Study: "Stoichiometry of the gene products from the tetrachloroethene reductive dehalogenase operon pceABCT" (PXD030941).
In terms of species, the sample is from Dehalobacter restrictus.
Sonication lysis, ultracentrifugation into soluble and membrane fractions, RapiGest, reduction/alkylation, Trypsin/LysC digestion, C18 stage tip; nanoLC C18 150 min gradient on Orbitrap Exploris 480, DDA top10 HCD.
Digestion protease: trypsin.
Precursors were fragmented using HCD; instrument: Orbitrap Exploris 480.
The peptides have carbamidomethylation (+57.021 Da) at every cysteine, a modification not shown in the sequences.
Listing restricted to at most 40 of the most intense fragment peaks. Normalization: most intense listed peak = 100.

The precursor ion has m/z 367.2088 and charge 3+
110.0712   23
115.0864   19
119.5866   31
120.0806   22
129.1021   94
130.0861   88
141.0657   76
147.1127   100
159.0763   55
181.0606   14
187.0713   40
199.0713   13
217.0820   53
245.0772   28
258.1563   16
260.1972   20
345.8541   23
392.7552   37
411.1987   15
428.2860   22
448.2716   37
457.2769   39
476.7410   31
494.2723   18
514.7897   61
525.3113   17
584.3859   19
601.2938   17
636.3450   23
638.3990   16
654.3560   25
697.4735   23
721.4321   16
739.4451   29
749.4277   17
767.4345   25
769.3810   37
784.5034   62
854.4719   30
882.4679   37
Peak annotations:
m/z 147.1127: y1+ +K
m/z 260.1972: y2+ +L
m/z 428.2860: y4+ +PA
m/z 584.3859: y5+ +R
m/z 697.4735: y6+ +L
m/z 784.5034: y7+ +S
m/z 392.7552: y7++
m/z 457.2769: y8++ +E
m/z 514.7897: y9++ +D
m/z 187.0713: b2+ +AD
m/z 769.3810: b7+
m/z 129.1021: y1-H2O+
m/z 130.0861: y1-NH3+
m/z 448.2716: y8-H2O++
m/z 159.0763: a2+
m/z 199.0713: int. ES-H2O
m/z 217.0820: int. ES
m/z 245.0772: int. DE
Assignment: ADESLRPALK
Posterior probability: 0.99
Modified residues: none; Formula: C47H82N14O16; Calculated mass: 1098.6033 Da; Error: +1.1 ppm; Share of listed intensity explained: 60%; Protein match: Small ribosomal subunit protein uS9 (rpsI, A0A857DEI6); Organism: Dehalobacter restrictus; Neutral mass: 1098.605 Da; Stretches of unproven order: none